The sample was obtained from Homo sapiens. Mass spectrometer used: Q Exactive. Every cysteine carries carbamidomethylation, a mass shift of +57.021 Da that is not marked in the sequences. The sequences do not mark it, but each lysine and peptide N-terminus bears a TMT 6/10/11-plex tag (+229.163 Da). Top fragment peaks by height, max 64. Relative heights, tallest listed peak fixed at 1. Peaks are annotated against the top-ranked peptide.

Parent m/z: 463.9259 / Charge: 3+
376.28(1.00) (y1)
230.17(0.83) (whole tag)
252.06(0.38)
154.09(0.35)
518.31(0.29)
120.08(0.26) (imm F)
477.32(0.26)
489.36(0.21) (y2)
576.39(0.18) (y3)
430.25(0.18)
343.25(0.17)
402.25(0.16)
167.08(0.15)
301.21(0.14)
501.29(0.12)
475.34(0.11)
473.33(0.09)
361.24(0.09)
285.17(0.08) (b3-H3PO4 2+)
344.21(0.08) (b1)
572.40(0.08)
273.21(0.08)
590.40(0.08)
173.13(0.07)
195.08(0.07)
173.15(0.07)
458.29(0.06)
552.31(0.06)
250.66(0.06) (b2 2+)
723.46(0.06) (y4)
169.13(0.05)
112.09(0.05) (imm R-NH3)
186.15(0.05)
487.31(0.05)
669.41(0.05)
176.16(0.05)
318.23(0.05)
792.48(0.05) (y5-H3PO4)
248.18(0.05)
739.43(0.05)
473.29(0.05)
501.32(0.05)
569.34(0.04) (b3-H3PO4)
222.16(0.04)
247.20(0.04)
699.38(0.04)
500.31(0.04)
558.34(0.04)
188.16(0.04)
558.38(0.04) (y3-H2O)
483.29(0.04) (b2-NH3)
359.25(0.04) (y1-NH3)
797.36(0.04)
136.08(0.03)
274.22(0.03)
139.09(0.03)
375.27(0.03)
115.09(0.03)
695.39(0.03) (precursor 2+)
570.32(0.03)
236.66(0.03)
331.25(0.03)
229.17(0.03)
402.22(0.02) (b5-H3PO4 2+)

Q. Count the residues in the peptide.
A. Its length is 7 residues.

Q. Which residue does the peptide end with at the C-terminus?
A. Lysine, written K.

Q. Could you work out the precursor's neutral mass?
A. (m/z − 1.00728) × 3 = 1388.756 Da.

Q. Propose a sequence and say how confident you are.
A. NRS(+79.97)FSLK (firm)

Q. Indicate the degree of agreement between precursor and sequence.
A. The calculated m/z comes out at 463.9267, for an error of -1.7 ppm.

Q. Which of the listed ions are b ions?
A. b1 and b2.